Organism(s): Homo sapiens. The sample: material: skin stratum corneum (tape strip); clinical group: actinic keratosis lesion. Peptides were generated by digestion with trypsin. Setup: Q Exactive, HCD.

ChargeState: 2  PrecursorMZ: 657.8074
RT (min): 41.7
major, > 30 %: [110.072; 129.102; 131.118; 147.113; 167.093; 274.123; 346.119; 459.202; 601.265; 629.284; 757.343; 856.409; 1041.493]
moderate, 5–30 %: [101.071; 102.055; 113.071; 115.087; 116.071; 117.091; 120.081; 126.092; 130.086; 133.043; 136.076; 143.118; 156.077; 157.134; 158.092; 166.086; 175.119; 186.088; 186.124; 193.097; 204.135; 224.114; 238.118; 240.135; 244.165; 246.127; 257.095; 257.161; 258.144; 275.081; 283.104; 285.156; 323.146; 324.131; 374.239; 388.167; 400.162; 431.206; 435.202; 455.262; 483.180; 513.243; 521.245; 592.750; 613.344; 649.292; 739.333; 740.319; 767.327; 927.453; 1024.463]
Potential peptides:
1) LC[Carbamidomethyl]NAVQH[Carbamidomethyl]C[Carbamidomethyl]QK (90%)
Molecular formula: C52H87N19O17S2 | Calculated mass: 1313.5969 Da | Precursor mass error: +2.6 ppm | Explained intensity: 61% | Bond coverage: 8 of 9 | Protein: Proactivator polypeptide-like 1 (PSAPL1, Q6NUJ1) | Residues: 498-507 | Taxon: Homo sapiens | Observed mass: 1313.600 Da | Residues whose order the peaks leave open: C8-Q9
Fragment matches:
101.07 → Imm-Q
110.07 → Imm-H
129.10 → y1-H2O
130.09 → y1-NH3
133.04 → Imm-C(cam)
147.11 → y1
158.09 → internal-NA-CO
186.09 → internal-NA
246.13 → a2
257.16 → y2-H2O
258.14 → y2-NH3
274.12 → b2
275.08 → internal-C[Carbamidomethyl]N
285.16 → internal-NAV
323.15 → internal-QH[Carbamidomethyl]
346.12 → internal-C[Carbamidomethyl]NA
388.17 → b3
431.21 → a4
435.20 → y3
459.20 → b4
483.18 → internal-QH[Carbamidomethyl]C[Carbamidomethyl]
521.25 → y8^2+
592.75 → y9-NH3^2+
601.27 → y9^2+
629.28 → y4
649.29 → precursor-NH3^2+
740.32 → y5-NH3
757.34 → y5
856.41 → y6
927.45 → y7
1024.46 → y8-NH3
1041.49 → y8